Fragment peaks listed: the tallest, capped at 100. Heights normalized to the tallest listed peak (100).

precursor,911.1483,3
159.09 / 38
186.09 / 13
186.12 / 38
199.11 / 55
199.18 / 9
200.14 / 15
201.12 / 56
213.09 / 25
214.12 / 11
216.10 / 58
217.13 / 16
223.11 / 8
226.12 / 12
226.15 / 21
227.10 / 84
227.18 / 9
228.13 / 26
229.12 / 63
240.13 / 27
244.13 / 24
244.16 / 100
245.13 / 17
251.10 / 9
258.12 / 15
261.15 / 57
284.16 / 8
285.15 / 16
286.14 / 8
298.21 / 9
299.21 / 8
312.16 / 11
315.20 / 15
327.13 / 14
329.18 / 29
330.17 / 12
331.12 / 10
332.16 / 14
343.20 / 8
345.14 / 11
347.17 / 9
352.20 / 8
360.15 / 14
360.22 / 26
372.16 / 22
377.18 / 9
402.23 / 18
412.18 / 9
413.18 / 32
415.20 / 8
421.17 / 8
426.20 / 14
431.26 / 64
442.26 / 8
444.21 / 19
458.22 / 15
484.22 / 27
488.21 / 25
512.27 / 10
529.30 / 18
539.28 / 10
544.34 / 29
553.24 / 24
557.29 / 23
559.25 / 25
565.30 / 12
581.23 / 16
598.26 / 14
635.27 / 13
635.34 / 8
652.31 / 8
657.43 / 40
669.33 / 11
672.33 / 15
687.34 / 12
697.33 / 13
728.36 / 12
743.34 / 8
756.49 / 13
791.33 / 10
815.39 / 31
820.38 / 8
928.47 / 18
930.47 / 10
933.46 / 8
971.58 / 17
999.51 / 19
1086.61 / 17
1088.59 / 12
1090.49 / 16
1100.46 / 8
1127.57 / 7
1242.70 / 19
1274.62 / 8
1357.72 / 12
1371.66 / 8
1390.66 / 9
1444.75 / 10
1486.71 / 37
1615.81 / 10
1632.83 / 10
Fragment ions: 201.12 a2, 229.12 b2, 244.13 y2-NH3, 261.15 y2, 285.15 int AVN, 298.21 int LIA, 299.21 int IGK, 312.16 b3-H2O, 327.13 int ETN-H2O, 329.18 int TNI, 330.17 b3, 331.12 int DNT, 332.16 int PFS, 343.20 y3-NH3, 345.14 int ETN, 360.22 y3, 426.20 b4-H2O, 431.26 y4, 442.26 int TNII, 444.21 b4, 458.22 int ETNI, 529.30 a5, 539.28 b5-H2O, 544.34 y5, 557.29 b5, 635.27 int PFSTSN(deam), 635.34 b12-H2O^2+, 657.43 y6, 756.49 y7, 930.47 y18-NH3^2+, 971.58 y9, 1086.61 y10, 1242.70 y12, 1357.72 y13, 1444.75 y14, 1615.81 y16-NH3, 1632.83 y16
Potential peptides:
1) VETNIIGKPFSTSN(deam)GVDNTVLIAVNK: 99%
Mods: deamidation on N14
Formula: C120H199N31O41
Error: -7.6 ppm
Explained intensity: 38%
Bond coverage: 16 of 25
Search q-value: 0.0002
Stretches of unproven order: V1-E2, I6-F10, S11-T12, G15-V16, N18-T19, N25-K26

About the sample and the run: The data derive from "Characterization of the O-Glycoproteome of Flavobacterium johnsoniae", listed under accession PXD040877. Sample species: Flavobacterium johnsoniae UW101. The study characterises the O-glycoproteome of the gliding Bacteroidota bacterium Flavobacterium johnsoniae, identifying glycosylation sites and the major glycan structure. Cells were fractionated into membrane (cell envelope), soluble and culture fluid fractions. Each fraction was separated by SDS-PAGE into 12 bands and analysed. Experimental condition: strain: UW101; material: soluble fraction; extract: SDS-PAGE gel bands, trypsin digest. Protease for the digest: trypsin. Instrument of acquisition: Orbitrap Fusion Lumos.